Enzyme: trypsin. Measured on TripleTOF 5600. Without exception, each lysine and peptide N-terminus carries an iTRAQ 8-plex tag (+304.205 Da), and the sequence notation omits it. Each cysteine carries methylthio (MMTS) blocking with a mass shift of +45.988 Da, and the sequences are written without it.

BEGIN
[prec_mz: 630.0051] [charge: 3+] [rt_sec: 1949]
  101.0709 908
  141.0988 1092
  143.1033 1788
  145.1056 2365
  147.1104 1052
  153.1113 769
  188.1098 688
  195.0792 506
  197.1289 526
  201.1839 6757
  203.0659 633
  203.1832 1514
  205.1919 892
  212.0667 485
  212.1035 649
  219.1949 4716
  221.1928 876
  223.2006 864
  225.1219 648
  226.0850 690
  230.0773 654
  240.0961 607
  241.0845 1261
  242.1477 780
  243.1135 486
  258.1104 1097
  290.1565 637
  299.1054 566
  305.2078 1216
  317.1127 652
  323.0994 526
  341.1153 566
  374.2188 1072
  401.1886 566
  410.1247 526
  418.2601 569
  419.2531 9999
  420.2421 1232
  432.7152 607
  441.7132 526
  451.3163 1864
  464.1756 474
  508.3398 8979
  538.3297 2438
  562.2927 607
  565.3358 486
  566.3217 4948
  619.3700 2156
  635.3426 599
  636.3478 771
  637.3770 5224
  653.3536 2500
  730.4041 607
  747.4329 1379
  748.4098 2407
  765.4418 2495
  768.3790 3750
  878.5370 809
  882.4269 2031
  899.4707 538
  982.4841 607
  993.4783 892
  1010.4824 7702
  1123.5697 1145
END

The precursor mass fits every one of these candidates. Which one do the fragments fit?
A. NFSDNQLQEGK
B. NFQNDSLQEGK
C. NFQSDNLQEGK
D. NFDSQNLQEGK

NFSDNQLQEGK, listed as A.

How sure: secure
What each peak is:
101.07	imm. Q
203.07	int. SD
230.08	int. DN
242.15	int. QL
374.22	y4-H2O^2+
419.25	b1
451.32	y1
464.18	int. FSDN
508.34	y2
538.33	a2
566.32	b2
619.37	y3-H2O
635.34	b3-H2O
637.38	y3
653.35	b3
747.43	y4-H2O
748.41	y4-NH3
765.44	y4
768.38	b4
878.54	y5
882.43	b5
982.48	a6
1010.48	b6
1123.57	b7